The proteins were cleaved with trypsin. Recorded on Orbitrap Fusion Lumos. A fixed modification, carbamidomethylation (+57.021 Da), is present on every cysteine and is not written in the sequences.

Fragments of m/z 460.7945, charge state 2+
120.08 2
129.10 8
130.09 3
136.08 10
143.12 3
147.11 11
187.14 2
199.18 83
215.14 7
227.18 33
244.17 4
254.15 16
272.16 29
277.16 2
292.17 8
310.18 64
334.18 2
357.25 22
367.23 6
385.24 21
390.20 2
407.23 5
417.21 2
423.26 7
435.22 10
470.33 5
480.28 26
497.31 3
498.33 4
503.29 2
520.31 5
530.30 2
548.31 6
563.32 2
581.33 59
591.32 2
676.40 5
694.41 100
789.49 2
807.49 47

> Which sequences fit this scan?
1. ILITGIYK, 99%

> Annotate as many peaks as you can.
129.10	y1-H2O
130.09	y1-NH3
136.08	imm(Y)
147.11	y1
187.14	internal IT-CO
199.18	a2
215.14	internal IT
227.18	b2
254.15	internal ITG-H2O
272.16	internal ITG
277.16	internal IY
292.17	y2-H2O
310.18	y2
334.18	internal GIY
385.24	internal LITG
423.26	y3
435.22	internal TGIY
470.33	a5
480.28	y4
498.33	b5
563.32	y5-H2O
581.33	y5
676.40	y6-H2O
694.41	y6
789.49	y7-H2O
807.49	y7

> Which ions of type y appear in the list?
y1, y2, y3, y4, y5, y6 and y7.